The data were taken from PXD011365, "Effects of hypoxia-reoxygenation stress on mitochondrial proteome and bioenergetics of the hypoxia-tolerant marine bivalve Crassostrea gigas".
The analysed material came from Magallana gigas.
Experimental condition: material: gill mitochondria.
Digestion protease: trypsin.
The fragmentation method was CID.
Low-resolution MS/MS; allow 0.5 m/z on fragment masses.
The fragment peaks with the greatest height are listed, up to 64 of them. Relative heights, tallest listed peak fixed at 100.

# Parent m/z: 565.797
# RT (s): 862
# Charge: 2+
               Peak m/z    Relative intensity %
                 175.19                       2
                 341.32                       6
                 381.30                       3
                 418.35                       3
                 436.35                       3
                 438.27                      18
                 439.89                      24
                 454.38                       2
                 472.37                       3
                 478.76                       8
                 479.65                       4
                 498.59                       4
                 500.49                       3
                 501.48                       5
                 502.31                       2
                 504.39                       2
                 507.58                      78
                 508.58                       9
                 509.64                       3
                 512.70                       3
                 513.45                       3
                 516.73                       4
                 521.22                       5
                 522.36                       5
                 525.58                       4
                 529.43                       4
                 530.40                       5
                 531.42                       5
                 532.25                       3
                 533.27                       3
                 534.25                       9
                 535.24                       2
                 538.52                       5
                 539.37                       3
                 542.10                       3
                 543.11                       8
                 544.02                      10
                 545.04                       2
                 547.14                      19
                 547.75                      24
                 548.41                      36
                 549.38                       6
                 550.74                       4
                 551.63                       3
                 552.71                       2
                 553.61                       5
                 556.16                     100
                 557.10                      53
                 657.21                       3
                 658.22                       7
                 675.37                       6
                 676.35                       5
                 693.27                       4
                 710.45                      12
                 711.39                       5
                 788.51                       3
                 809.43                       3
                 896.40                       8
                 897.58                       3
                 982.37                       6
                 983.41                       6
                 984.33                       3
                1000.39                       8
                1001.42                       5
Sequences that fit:
* FSSVSNAPPPK (prob. 99%)
Theoretical neutral mass: 1129.5768 Da; Matched intensity: 15%; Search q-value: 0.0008; Order not fixed by the main ion series: S5-A7, P9-K11
Fragment assignments: y3 (341.32), y4 (438.27), y9-H2O^2 (439.89), b7-H2O (675.37), y7 (710.45), y7 M+1 (711.39), y8 (809.43), y9 (896.40), y9 M+1 (897.58), y10 (983.41)